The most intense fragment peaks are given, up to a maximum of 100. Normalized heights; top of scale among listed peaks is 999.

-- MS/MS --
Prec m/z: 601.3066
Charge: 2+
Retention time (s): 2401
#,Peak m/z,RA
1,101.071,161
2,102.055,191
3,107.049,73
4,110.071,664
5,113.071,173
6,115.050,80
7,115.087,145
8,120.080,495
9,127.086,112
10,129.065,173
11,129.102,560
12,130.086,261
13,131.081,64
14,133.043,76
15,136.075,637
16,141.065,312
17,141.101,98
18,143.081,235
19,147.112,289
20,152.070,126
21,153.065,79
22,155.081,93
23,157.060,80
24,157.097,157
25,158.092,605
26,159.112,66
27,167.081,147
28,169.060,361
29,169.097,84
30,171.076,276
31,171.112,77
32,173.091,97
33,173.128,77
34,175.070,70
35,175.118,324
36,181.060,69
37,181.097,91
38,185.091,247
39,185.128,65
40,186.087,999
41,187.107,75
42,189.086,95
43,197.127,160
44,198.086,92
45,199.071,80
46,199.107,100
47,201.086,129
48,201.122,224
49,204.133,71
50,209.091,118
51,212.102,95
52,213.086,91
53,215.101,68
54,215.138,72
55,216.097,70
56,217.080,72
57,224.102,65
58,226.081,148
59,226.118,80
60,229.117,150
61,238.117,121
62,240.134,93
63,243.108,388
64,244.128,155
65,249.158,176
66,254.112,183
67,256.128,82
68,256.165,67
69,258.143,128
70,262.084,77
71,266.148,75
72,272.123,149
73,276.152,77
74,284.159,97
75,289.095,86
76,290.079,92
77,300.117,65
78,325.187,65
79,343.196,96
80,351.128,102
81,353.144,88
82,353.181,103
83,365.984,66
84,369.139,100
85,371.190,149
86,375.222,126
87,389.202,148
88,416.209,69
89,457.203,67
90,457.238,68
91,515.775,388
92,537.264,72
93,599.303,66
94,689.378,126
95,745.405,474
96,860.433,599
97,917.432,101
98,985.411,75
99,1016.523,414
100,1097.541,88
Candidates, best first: {"NAGVDPSSVVEK": "99%"}
Mods: none; Precursor error: +0.0 ppm; Order not shown by the fragments: N1-A2, P6-V9
What each peak is: [(186.087, "b2"), (158.092, "a2"), (860.433, "y8"), (129.102, "y1-H2O"), (745.405, "y7"), (1016.523, "y10"), (243.108, "b3"), (169.060, "b2-NH3"), (147.112, "y1"), (130.086, "y1-NH3"), (102.055, "immonium E"), (371.190, "internal PSSV"), (272.123, "internal GVD"), (226.081, "b3-NH3"), (258.143, "y2-H2O"), (375.222, "y3"), (276.152, "y2"), (457.203, "b5"), (599.303, "internal PSSVVE"), (300.117, "internal DPS")]

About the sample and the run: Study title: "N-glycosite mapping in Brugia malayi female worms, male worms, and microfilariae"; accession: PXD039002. Species sampled: Brugia malayi. Recorded for this sample: material: microfilariae; time: microfilariae; treatment: PNGase F deglycosylation in 18O water; extract: total tryptic peptides (no enrichment). Proteolysis was carried out with trypsin. Spectra from Q Exactive, fragmentation method HCD.